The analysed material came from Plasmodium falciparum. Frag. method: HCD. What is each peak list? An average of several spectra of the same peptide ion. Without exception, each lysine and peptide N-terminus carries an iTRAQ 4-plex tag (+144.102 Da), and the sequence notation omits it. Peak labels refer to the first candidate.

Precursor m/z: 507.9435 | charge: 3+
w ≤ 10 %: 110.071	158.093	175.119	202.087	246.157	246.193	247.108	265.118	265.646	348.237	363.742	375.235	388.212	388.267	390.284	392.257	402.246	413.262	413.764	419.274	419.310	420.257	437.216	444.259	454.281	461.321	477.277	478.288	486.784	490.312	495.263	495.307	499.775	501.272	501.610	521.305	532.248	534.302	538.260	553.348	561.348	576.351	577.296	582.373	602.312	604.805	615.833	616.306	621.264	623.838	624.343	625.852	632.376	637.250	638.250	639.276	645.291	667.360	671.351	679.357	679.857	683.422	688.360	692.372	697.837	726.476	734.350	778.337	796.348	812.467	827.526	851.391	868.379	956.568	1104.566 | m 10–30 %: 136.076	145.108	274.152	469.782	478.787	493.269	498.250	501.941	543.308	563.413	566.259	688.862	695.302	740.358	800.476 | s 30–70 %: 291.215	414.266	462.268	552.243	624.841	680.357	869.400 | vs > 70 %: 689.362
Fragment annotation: 291.215 y1; 563.413 y2; 726.476 y3; 363.742 y3²⁺; 827.526 y4; 414.266 y4²⁺; 956.568 y5; 478.787 y5²⁺; 543.308 y6²⁺; 624.841 y7²⁺; 274.152 b1; 437.216 b2; 566.259 b3; 695.302 b4; 796.348 b5; 616.306 b7²⁺; 469.782 y5-H2O²⁺; 534.302 y6-H2O²⁺; 615.833 y7-H2O²⁺; 778.337 b5-H2O; 246.157 a1; 538.260 a3; 501.941 parent-H2O³⁺; 136.076 Y immonium; 145.108 tag ion
Candidate peptides:
1. EYEETYKK, 99%
Modifications: only the fixed ones; Elemental formula: C61[13C]9H108N13[15N]3O21; Monoisotopic mass: 1520.8088 Da; Matched intensity: 37%; Order taken from the database: none